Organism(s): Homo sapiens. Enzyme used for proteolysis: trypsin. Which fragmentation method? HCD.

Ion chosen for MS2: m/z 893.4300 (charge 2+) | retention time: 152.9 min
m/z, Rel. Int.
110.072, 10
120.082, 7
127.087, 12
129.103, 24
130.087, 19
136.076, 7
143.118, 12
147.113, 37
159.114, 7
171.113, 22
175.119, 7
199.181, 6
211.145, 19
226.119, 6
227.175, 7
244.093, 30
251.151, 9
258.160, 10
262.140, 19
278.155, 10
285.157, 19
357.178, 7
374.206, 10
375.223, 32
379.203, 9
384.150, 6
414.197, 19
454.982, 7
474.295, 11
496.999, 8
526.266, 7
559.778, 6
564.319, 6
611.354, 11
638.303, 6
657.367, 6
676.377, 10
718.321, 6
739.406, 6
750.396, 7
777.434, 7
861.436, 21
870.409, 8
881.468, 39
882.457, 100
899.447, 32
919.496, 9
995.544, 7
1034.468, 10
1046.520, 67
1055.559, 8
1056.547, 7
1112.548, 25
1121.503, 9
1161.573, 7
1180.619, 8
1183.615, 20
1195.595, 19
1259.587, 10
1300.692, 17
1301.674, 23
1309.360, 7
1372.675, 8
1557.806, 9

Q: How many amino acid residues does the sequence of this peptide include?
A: Residue count: 15.

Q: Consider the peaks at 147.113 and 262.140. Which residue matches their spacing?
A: The peaks are 115.027 apart, matching aspartate (D) with residue mass 115.027.

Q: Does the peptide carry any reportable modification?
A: Yep: oxidation on M6 and carbamidomethylation on C9.

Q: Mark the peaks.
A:
  110.072 immonium H
  129.103 y1-H2O
  130.087 y1-NH3
  143.118 a2
  147.113 y1
  171.113 b2
  262.140 y2
  285.157 b3
  357.178 int. LNE
  375.223 y3
  414.197 b4
  474.295 y4
  611.354 y5
  739.406 y6
  861.436 precursor-CH4SO++
  870.409 b8-NH3
  899.447 y7
  1112.548 y9
  1195.595 y10-CH4SO
  1259.587 y10
  1372.675 y11

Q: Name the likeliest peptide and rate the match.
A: GLNELM[Oxidation]NVC[Carbamidomethyl]QHVLDK, very likely, 90%

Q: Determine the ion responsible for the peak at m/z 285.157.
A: The annotation at m/z 285.157 is b3, which stands for the first 3 residues (GLN), charge 1+.